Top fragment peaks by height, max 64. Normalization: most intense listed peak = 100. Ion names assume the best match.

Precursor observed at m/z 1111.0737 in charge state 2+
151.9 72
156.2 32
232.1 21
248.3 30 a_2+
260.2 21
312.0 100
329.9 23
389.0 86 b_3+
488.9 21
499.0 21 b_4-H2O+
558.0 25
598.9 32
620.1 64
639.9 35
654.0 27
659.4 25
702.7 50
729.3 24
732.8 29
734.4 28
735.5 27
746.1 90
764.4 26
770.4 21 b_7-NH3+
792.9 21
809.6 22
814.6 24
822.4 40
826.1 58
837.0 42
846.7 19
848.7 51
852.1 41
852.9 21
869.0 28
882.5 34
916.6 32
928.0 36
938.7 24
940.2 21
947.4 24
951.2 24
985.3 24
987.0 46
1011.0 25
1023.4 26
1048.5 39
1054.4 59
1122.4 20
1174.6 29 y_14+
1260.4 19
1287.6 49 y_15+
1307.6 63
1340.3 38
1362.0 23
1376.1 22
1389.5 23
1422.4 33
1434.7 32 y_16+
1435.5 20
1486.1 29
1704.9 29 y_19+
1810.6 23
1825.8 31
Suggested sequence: M[Oxidation]QIQGNVFIVTGGASGLGAGTAR
Chance of being right: 90%
Chemical formula: C94H157N29O31S; Monoisotopic mass: 2220.1321 Da; Error: +0.3 ppm; Share of listed intensity explained: 14%; Bonds covered: 5 of 22; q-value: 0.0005; Neutral mass: 2220.133 Da; Stretches of unproven order: M1-I3, G5-V7, V10-R23

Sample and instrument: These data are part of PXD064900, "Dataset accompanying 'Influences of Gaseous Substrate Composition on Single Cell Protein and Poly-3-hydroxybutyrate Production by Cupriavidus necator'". The sample was sourced from Cupriavidus necator H16. Sample conditions: strain: H16 (ATCC 17699); material: cell pellet; medium: defined minimal medium DSM 55 modified. Digestion enzyme: trypsin. Tandem mass spectra were obtained on Orbitrap Fusion Lumos. Fragment m/z values are accurate only to about 0.5.